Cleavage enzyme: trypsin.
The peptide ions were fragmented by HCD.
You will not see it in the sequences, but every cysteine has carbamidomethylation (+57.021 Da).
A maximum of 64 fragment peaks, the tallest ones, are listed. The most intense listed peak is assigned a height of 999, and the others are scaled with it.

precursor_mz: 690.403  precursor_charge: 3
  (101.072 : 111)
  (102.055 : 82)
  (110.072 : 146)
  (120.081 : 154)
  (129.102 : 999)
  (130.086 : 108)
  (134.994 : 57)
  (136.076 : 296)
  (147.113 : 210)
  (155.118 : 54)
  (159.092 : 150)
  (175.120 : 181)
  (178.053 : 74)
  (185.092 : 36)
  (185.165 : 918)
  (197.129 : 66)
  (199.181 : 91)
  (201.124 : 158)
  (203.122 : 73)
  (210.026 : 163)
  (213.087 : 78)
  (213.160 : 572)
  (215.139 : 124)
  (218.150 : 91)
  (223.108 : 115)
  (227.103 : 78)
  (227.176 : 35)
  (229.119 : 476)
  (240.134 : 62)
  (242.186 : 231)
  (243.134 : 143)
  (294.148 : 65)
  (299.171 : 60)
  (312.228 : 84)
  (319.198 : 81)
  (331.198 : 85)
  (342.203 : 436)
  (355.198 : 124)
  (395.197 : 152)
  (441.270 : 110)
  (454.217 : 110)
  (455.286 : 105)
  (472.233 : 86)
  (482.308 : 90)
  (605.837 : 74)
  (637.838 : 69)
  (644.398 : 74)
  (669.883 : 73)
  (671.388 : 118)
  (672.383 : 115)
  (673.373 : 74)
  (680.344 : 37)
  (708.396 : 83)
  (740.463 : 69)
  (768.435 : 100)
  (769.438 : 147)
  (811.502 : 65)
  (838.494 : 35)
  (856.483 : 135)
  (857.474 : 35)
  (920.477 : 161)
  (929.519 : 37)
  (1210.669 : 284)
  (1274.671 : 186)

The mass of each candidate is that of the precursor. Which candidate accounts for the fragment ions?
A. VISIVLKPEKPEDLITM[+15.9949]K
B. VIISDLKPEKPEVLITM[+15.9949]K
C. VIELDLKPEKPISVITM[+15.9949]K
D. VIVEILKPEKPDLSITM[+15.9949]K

Selected: D, VIVEILKPEKPDLSITM[+15.9949]K.

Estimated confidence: 0.99
Explained peaks: 147.11 is y1 | 294.15 is y2 | 395.20 is y3 | 708.40 is y6 | 920.48 is y8 | 1274.67 is y11 | 637.84 is y11^2 | 213.16 is b2 | 312.23 is b3 | 441.27 is b4 | 129.10 is y1-18 | 130.09 is y1-17 | 331.20 is y3-64 | 644.40 is y6-64 | 856.48 is y8-64 | 1210.67 is y11-64 | 605.84 is y11-64^2 | 185.17 is a2 | 342.20 is IVE internal | 355.20 is KPE internal | 455.29 is IVEI internal | 102.06 is imm. E